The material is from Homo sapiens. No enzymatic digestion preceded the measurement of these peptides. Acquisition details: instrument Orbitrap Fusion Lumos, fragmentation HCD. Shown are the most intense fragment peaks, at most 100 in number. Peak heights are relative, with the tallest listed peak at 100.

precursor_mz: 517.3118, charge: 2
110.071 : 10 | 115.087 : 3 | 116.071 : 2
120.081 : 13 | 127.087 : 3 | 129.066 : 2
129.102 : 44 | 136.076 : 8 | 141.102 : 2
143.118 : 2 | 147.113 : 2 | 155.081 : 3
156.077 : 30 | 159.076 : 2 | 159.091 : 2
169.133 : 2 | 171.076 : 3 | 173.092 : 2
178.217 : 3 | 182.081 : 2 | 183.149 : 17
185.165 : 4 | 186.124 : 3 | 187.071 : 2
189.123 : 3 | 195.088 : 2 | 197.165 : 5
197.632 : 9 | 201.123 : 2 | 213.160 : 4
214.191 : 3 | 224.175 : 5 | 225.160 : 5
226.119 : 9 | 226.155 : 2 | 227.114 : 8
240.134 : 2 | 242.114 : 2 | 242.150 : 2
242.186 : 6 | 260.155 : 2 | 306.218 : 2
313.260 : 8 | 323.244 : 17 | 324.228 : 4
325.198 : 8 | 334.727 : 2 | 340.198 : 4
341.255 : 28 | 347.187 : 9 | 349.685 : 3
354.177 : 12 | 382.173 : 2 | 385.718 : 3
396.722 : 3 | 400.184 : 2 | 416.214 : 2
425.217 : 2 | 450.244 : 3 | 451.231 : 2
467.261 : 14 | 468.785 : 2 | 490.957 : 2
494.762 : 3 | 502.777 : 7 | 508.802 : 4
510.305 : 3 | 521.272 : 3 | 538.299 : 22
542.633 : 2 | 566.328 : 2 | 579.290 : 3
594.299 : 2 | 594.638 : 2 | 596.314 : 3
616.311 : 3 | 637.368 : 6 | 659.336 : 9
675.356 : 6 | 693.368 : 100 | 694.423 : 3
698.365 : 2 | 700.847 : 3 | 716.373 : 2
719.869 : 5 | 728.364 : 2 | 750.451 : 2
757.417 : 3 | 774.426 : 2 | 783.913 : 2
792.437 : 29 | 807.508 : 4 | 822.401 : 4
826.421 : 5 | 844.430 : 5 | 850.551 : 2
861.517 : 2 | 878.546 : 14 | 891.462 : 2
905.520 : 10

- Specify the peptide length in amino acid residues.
  Residues: 9.

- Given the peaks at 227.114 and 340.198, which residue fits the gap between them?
  Peak-to-peak difference 113.084; matches leucine or isoleucine (L/I), residue mass 113.084.

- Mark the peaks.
  156.077,y_1 +H
227.114,y_2 +A
340.198,y_3 +L
596.314,y_5 +QQ
693.368,y_6 +P
347.187,y_6^2+
792.437,y_7 +V
396.722,y_7^2+
905.520,y_8 +L
242.186,b_2 +KL
341.255,b_3 +V
694.423,b_6 +PQQ
807.508,b_7 +L
878.546,b_8 +A
450.244,y_4-18
451.231,y_4-17
226.119,y_4-17^2+
579.290,y_5-17
224.175,b_2-18
225.160,b_2-17
323.244,b_3-18
324.228,b_3-17
861.517,b_8-17
214.191,a_2
313.260,a_3
850.551,a_8
508.802,prec-17^2+
185.165,internal-LV-28
213.160,internal-LV
242.150,internal-QL
354.177,internal-PQQ
467.261,internal-PQQL
538.299,internal-PQQLA
110.071,immonium H

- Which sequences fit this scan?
  KLVPQQLAH
Reliability: very high, 99%

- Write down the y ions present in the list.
  y1, y2, y3, y5, y6, y7 and y8.

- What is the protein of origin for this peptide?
  Cytochrome c oxidase subunit 5B, mitochondrial (COX5B, P10606), residues 121 to 129.